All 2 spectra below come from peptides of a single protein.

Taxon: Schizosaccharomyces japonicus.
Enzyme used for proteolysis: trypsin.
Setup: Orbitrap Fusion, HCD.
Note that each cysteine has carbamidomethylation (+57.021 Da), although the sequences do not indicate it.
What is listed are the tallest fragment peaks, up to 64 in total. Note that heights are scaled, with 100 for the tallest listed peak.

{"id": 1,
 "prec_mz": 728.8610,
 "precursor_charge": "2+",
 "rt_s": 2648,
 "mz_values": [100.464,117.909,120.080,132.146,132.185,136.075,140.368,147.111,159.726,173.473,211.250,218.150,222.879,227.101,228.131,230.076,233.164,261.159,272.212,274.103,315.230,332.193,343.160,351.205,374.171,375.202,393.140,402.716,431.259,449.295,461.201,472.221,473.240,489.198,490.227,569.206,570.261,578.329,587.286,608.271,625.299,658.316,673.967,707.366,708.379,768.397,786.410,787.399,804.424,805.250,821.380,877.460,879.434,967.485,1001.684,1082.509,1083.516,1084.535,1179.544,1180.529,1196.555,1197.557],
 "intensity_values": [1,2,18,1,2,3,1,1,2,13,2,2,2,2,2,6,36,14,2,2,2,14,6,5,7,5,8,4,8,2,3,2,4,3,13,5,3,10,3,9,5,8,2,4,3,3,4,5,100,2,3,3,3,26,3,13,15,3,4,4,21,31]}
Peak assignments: {"804.424": "y7", "233.164": "a2", "1197.557": "y10 M+1", "967.485": "y8", "1196.555": "y10", "120.080": "imm. F", "1083.516": "y9 M+1", "261.159": "b2", "332.193": "y3", "490.227": "b4", "1082.509": "y9", "578.329": "y5", "393.140": "internal NDY", "658.316": "internal PEFVNA", "431.259": "y4", "374.171": "internal PEF", "230.076": "internal ND", "343.160": "internal LND", "375.202": "b3", "787.399": "y7-NH3", "1179.544": "y10-NH3", "707.366": "y6", "473.240": "internal PEFV", "786.410": "y7-H2O", "402.716": "y7++", "136.075": "imm. Y", "472.221": "b4-H2O", "218.150": "y2", "227.101": "internal PE", "228.131": "internal LN", "147.111": "y1"}
Possible sequences:
1. FLNDYPEFVNAK 99%

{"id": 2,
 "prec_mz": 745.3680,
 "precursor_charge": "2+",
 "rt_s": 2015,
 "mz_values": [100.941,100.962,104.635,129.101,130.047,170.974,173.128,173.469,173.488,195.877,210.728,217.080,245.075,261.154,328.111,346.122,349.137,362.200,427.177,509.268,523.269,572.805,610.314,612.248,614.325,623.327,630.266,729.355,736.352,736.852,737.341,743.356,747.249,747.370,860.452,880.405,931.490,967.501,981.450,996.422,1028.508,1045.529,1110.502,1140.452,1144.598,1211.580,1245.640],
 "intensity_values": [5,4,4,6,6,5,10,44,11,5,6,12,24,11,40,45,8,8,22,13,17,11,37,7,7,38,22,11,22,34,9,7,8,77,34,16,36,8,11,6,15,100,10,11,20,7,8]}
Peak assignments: {"1045.529": "y9", "747.370": "y6", "346.122": "b3", "328.111": "b3-H2O", "623.327": "y11++", "610.314": "y5", "931.490": "y8", "736.852": "parent-NH3++", "860.452": "y7", "245.075": "b2", "630.266": "b6", "427.177": "b4-H2O", "736.352": "parent-H2O++", "1144.598": "y10", "523.269": "y9++", "880.405": "b8", "1028.508": "y9-NH3", "509.268": "y4", "217.080": "a2", "572.805": "y10++", "981.450": "b9", "729.355": "y6-H2O", "261.154": "y2", "1110.502": "b10-H2O", "1245.640": "y11", "362.200": "y3", "743.356": "b7", "612.248": "b6-H2O", "614.325": "y11-H2O++", "129.101": "y1-H2O"}
Possible sequences:
1. DETVNAIHTFTNK 99%

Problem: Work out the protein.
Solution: GTPase activating protein (SJAG_03268, B6K3S7).

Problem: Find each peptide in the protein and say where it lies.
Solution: FLNDYPEFVNAK (83-94), DETVNAIHTFTNK (250-262).

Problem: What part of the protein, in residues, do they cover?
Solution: They account for 25 of the protein's 305 residues (8%).